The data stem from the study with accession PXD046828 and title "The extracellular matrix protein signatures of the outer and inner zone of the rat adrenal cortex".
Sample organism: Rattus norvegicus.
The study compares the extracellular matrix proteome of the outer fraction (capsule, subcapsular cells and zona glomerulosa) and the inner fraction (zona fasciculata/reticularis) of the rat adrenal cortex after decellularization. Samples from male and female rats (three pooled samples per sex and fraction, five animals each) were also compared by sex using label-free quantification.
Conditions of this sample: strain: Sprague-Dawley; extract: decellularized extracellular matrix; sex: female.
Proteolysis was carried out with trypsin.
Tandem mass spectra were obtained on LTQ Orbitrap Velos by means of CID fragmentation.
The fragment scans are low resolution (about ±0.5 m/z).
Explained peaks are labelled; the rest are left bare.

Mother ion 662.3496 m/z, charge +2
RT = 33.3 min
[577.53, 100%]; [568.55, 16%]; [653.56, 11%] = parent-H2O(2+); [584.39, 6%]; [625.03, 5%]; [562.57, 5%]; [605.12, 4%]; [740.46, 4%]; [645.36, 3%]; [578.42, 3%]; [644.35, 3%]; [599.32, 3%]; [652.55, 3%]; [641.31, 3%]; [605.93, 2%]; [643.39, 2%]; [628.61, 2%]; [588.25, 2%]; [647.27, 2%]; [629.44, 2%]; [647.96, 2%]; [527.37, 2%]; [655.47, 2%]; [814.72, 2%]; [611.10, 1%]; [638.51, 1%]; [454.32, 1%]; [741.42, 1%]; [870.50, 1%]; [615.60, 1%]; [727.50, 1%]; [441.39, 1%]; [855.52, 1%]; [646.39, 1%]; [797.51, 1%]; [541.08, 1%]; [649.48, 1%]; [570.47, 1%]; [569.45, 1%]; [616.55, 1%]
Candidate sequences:
  SGPRGERGPTGPR, good
Modified residues: none | Calculated mass: 1322.6803 Da | Matched intensity: 5% | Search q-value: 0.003 | Taxon: Rattus norvegicus | Observed mass: 1322.685 Da | Order taken from the database: S1-R13